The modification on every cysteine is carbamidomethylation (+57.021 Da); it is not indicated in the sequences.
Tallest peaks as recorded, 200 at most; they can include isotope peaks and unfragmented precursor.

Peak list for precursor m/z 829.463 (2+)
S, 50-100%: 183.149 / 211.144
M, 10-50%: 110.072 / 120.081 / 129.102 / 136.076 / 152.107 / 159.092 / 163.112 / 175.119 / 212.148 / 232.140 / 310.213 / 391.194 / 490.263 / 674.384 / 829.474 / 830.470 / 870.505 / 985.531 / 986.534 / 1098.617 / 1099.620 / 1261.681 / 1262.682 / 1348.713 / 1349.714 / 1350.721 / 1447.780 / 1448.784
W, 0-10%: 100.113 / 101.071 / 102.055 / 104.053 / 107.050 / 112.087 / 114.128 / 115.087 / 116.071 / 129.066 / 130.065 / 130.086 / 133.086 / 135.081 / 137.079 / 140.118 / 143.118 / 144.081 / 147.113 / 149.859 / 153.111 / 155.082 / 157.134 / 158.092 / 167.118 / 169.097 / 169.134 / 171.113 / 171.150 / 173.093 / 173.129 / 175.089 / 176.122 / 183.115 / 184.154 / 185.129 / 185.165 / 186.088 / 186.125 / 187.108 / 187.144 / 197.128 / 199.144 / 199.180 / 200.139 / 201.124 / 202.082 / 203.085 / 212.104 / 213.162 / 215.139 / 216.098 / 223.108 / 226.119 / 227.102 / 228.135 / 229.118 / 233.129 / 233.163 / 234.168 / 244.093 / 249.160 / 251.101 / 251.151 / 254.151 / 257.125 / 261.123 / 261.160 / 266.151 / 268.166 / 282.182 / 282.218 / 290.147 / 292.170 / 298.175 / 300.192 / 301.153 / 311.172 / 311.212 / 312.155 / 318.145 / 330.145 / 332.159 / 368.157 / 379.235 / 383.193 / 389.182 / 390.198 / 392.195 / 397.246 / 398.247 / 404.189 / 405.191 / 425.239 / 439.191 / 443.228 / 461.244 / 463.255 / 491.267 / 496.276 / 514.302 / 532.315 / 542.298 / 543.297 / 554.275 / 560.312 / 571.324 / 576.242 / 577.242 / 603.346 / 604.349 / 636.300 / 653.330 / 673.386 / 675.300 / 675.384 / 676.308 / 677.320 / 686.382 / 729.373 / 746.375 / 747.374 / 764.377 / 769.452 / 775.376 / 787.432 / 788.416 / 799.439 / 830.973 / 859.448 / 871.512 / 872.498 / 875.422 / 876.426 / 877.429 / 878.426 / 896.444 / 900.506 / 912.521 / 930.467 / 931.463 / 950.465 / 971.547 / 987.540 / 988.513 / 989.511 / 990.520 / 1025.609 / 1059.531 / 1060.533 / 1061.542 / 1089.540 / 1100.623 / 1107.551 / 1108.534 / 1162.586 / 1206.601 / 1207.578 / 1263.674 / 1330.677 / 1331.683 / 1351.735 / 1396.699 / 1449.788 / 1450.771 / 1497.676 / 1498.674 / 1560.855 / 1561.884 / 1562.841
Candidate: PLVSYIDK[Crotonyl]ALVTDR [90%]
Mods: crotonylation on K8
Chemical formula: C76H124N18O23
Theoretical neutral mass: 1656.9087 Da
Explained intensity: 58%
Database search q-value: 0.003
Measured neutral mass: 1656.911 Da
Residues whose order the peaks leave open: none
Peak assignments: 112.087 -> Imm-R-NH3, 136.076 -> Imm-Y, 137.079 -> Imm-Y M+1, 157.134 -> internal AL-CO, 158.092 -> y1-NH3, 169.097 -> internal VS-H2O, 173.129 -> internal VT-CO, 175.119 -> y1, 176.122 -> y1 M+1, 183.149 -> a2, 184.154 -> a2 M+1, 185.129 -> internal AL, 185.165 -> internal LV-CO, 187.108 -> internal VS, 201.124 -> internal VT, 211.144 -> b2, 212.148 -> b2 M+1, 213.162 -> internal LV, 223.108 -> internal SY-CO, 229.118 -> internal ID, 251.101 -> internal SY, 268.166 -> internal K[Crotonyl]A, 282.182 -> internal LVS-H2O, 282.218 -> a3, 290.147 -> y2, 300.192 -> internal LVS, 310.213 -> b3, 312.155 -> internal DK[Crotonyl], 379.235 -> b4-H2O, 383.193 -> internal DK[Crotonyl]A, 391.194 -> y3, 392.195 -> y3 M+1, 397.246 -> b4, 398.247 -> b4 M+1, 425.239 -> internal IDK[Crotonyl], 463.255 -> internal LVSY, 490.263 -> y4, 491.267 -> y4 M+1, 496.276 -> internal IDK[Crotonyl]A, 532.315 -> a5, 542.298 -> b5-H2O, 543.297 -> b5-H2O M+1, 560.312 -> b5, 603.346 -> y5, 604.349 -> y5 M+1, 673.386 -> b6, 674.384 -> y6, 675.384 -> y6 M+1, 788.416 -> b7, 870.505 -> y7, 871.512 -> y7 M+1, 985.531 -> y8, 986.534 -> y8 M+1, 987.540 -> y8 M+2, 1098.617 -> y9, 1099.620 -> y9 M+1, 1100.623 -> y9 M+2, 1261.681 -> y10, 1262.682 -> y10 M+1, 1263.674 -> y10 M+2, 1348.713 -> y11, 1349.714 -> y11 M+1, 1350.721 -> y11 M+2, 1351.735 -> y11 M+3, 1447.780 -> y12, 1448.784 -> y12 M+1, 1449.788 -> y12 M+2, 1560.855 -> y13

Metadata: Organism of origin: Escherichia coli. The study asks whether lysine crotonylation occurs in Escherichia coli and how the crotonyltransferase YjgM affects polymyxin resistance through crotonylation of PmrA. Crotonylated peptides were enriched from whole-cell protein digests and analysed by LC-MS/MS. Only one wild-type run is deposited here. Experimental condition: material: whole-cell protein; genotype: wild type; extract: crotonyl-lysine peptide enrichment. Proteolysis was carried out with trypsin. Fragmentation by HCD; spectra measured on Q Exactive.